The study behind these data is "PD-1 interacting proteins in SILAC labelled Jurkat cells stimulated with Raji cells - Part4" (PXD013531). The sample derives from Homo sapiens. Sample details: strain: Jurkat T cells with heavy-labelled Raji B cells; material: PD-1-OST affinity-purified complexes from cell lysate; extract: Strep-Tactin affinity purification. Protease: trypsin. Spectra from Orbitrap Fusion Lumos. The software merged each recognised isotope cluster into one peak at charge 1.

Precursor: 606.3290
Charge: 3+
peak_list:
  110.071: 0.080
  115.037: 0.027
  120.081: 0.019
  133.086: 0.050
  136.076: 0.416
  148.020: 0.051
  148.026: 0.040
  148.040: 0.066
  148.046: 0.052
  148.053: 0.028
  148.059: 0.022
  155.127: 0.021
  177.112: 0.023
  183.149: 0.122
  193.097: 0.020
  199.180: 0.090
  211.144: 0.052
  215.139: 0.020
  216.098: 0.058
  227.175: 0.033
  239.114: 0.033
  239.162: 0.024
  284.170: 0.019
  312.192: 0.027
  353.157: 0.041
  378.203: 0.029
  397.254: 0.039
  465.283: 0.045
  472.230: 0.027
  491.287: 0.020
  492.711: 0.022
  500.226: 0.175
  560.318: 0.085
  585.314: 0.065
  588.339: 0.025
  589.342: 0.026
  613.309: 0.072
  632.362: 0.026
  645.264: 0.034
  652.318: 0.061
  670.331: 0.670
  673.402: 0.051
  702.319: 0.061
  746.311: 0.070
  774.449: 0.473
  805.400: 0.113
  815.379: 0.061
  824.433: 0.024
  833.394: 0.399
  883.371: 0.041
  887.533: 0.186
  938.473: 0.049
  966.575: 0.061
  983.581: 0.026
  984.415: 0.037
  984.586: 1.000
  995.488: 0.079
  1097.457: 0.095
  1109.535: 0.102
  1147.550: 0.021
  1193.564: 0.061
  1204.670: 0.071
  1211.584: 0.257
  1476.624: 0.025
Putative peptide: HSQFIGYPITLYLEK[Label:13C(6)15N(2)]
Certainty: favoured
Close rivals: HSQFLGYPITLYLEK[Label:13C(6)15N(2)] (outside chance)
These differ only by I and L, which have the same mass.
Peak labels, assuming the first:
* 155.127 = y1
* 284.170 = y2
* 397.254 = y3
* 560.318 = y4
* 673.402 = y5
* 774.449 = y6
* 887.533 = y7
* 984.586 = y8
* 1204.670 = y10
* 353.157 = b3
* 500.226 = b4
* 613.309 = b5
* 670.331 = b6
* 833.394 = b7
* 966.575 = y8-18
* 652.318 = b6-18
* 815.379 = b7-18
* 472.230 = a4
* 585.314 = a5
* 805.400 = a7
* 183.149 = internal-PI-28
* 211.144 = internal-PI
* 215.139 = internal-IT
* 216.098 = internal-SQ
* 312.192 = internal-PIT
* 378.203 = internal-TLY
* 491.287 = internal-ITLY
* 588.339 = internal-PITLY
* 110.071 = Imm-H
* 120.081 = Imm-F
* 136.076 = Imm-Y